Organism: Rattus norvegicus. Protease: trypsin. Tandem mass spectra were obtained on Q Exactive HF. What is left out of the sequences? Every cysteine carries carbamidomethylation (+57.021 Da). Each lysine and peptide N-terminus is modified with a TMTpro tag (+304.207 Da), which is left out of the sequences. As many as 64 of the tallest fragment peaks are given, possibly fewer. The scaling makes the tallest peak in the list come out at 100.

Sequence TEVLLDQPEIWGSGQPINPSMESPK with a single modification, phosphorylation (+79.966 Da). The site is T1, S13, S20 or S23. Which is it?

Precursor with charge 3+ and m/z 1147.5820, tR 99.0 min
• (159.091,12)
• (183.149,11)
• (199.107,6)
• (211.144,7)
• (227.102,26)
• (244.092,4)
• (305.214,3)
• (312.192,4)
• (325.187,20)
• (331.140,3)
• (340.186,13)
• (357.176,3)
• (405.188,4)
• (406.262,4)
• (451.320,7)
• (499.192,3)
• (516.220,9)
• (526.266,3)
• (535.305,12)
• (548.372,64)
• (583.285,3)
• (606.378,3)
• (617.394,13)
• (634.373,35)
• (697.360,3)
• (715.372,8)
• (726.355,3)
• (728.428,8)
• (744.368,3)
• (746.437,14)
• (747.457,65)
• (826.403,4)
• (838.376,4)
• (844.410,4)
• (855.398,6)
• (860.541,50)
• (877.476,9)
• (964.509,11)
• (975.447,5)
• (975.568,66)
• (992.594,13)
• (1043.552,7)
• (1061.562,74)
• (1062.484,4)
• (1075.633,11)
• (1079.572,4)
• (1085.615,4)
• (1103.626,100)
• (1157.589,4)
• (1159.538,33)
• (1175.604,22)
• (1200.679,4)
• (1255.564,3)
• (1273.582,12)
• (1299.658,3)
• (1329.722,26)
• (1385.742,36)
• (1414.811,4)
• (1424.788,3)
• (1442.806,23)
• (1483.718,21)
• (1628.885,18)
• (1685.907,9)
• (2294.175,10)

It sits on S23: TEVLLDQPEIWGSGQPINPSMES(+79.97)PK. y(3)+ at 715.372, y(4)+ at 844.410 and y(5)+ at 975.447 can be matched with the modification on S23, but not with it on S20. S23, not S13, is consistent with y(7)+ at 1159.538, y(8)+ at 1273.582 and y(10)+ at 1483.718. ion(s): b(4)+ at 747.457, b(6)+ at 975.568 and b(7)+ at 1103.626 | fits: S23 | does not fit: T1.

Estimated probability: 99%
Ions assigned:
* 159.09 = imm(W)
* 183.15 = internal PI-CO
* 199.11 = internal PE-CO
* 211.14 = internal PI
* 227.10 = internal PE
* 244.09 = internal DQ
* 305.21 = intact tag
* 325.19 = internal PIN
* 331.14 = internal WGS
* 340.19 = internal PEI
* 357.18 = internal LDQ
* 406.26 = b(1)+
* 451.32 = y(1)+
* 526.27 = internal PEIW
* 535.31 = b(2)+
* 548.37 = y(2)+
* 583.29 = internal PEIWG
* 606.38 = a(3)+
* 617.39 = y(3)-H3PO4+
* 634.37 = b(3)+
* 697.36 = y(3)-H2O+
* 715.37 = y(3)+
* 746.44 = y(4)-H3PO4+
* 747.46 = b(4)+
* 826.40 = y(4)-H2O+
* 844.41 = y(4)+
* 860.54 = b(5)+
* 877.48 = y(5)-H3PO4+
* 964.51 = y(6)-H3PO4+
* 975.45 = y(5)+
* 975.57 = b(6)+
* 1061.56 = y(7)-H3PO4+
* 1062.48 = y(6)+
* 1075.63 = a(7)+
* 1085.62 = b(7)-H2O+
* 1103.63 = b(7)+
* 1159.54 = y(7)+
* 1175.60 = y(8)-H3PO4+
* 1200.68 = b(8)+
* 1255.56 = y(8)-H2O+
* 1273.58 = y(8)+
* 1329.72 = b(9)+
* 1385.74 = y(10)-H3PO4+
* 1414.81 = a(10)+
* 1424.79 = b(10)-H2O+
* 1442.81 = b(10)+
* 1483.72 = y(10)+
* 1628.89 = b(11)+
* 1685.91 = b(12)+